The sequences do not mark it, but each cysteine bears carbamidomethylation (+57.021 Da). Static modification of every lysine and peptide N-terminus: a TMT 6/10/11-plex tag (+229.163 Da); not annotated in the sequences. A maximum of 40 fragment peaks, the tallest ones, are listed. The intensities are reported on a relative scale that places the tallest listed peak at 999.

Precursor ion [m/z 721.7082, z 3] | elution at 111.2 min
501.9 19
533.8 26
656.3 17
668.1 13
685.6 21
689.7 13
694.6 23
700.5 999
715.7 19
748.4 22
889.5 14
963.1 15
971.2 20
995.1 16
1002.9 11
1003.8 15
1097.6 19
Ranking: {"AQNIPTQDRLEGM[Oxidation]AAFR": "85%"}
Mods: oxidation on M13
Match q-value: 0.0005
Observed mass: 2162.103 Da
Peptide ends: one end was not made by the enzyme
Residues whose order the peaks leave open: A1-D8, R9-E11, G12-R17
Annotated peaks: 533.8 -> y9²⁺, 748.4 -> b11²⁺, 1097.6 -> b8

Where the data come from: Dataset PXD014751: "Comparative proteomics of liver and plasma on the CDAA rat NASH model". Sample organism: Rattus norvegicus. Sample conditions: strain: Han Wistar (RjHan:WI); time: 12 weeks on diet; diet: CDAA and CSAA animals mixed in one TMT plex. Cleavage enzyme: trypsin. Tandem mass spectra were obtained on Orbitrap Fusion Lumos by means of CID fragmentation. The fragment scans are low resolution (about ±0.5 m/z).